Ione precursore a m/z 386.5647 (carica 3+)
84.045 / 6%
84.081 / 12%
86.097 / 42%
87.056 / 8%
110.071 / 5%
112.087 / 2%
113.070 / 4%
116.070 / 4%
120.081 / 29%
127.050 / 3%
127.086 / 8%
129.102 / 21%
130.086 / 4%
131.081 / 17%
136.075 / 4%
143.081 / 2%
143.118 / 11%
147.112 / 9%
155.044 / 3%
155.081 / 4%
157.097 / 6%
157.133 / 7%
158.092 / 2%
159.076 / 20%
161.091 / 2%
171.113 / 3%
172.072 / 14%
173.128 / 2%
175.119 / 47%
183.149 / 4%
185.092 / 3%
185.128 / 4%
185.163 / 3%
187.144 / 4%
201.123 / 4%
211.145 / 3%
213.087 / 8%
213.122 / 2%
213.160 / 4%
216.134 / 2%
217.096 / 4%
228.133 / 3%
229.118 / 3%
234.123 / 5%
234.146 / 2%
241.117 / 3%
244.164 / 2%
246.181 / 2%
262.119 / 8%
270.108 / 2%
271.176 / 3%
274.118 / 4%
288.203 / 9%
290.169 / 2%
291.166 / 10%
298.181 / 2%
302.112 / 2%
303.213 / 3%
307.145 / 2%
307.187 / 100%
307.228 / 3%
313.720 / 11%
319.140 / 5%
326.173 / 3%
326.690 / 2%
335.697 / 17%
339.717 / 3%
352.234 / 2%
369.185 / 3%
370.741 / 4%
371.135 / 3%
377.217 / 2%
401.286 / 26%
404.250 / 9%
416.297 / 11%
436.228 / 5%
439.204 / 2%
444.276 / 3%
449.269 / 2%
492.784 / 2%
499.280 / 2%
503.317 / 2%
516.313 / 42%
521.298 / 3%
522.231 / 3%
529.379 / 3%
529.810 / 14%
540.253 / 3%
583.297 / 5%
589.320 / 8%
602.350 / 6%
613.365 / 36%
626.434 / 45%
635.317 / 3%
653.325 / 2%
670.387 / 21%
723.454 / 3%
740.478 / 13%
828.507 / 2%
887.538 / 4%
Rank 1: VGNFNPILKR
Probability: 70%
Alternatives: VGNFNPIIKR 30%
Mass alone cannot separate the I and L versions.
Measured neutral mass: 1156.672 Da
Ion assignments, assuming the first:
ion	m/z
imm. K-NH3	84.08
imm. L/I	86.10
imm. N	87.06
imm. R-NH3	112.09
imm. F	120.08
a2	129.10
b2	157.10
y1-NH3	158.09
y1	175.12
y2	303.21
y5++	313.72
internal GNF	319.14
y6++	370.74
y3	416.30
y7++	444.28
y8-NH3++	492.78
y9-NH3++	521.30
y4	529.38
y9++	529.81
y5	626.43
y6-NH3	723.45
y6	740.48
y7	887.54

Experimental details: Taxon: Maribacter sp. MAR_2009_72. Experimental condition: strain: MAR_2009_72 (DSM 29384); material: cells; medium: HaHa_100V with 0.3 g/L casamino acids; treatment: galactose; dose: 2 g/L; time: harvest at OD600 0.25. The protease used was trypsin. Fragmentation was carried out by HCD, with Q Exactive HF as the instrument.